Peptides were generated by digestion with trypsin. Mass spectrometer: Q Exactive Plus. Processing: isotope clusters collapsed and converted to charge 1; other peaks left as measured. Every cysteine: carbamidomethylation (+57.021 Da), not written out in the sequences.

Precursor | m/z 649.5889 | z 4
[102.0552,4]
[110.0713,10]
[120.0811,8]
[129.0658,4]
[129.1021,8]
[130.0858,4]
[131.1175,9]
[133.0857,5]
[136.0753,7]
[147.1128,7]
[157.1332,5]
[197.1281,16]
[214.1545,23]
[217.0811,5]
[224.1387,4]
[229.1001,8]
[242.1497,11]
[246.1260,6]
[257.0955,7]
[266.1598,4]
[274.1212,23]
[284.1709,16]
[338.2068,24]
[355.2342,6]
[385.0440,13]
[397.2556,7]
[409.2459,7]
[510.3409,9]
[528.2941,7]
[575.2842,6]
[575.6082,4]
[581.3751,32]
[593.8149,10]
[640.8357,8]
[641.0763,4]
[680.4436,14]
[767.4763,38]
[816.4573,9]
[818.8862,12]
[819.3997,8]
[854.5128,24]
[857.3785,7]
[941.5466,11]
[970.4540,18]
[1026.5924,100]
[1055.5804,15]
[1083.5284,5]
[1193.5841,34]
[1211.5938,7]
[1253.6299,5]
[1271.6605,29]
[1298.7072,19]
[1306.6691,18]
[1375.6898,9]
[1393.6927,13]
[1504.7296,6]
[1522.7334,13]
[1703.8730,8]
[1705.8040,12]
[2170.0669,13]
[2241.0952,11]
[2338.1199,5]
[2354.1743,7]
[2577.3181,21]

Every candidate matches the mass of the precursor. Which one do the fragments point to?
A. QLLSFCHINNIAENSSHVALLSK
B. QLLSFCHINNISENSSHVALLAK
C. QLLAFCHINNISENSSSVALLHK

Choice C, QLLAFCHINNISENSSSVALLHK.

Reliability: near certain, 99%
Interpreted peaks: 102.0552 (Imm-E), 110.0713 (Imm-H), 120.0811 (Imm-F), 129.1021 (y1-H2O), 130.0858 (y1-NH3), 147.1128 (y1), 214.1545 (a2), 217.0811 (internal-SE), 224.1387 (b2-H2O), 242.1497 (b2), 266.1598 (y2-H2O), 284.1709 (y2), 338.2068 (b3-NH3), 355.2342 (b3), 397.2556 (y3), 409.2459 (b4-NH3), 510.3409 (y4), 528.2941 (y10^2), 581.3751 (y5), 680.4436 (y6), 767.4763 (y7), 819.3997 (b14-NH3^2), 854.5128 (y8), 941.5466 (y9), 1055.5804 (y10), 1193.5841 (b10-H2O), 1211.5938 (b10), 1271.6605 (y12), 1306.6691 (b11-H2O), 1393.6927 (b12-H2O), 1522.7334 (b13-H2O), 2170.0669 (y19), 2241.0952 (y20), 2354.1743 (y21)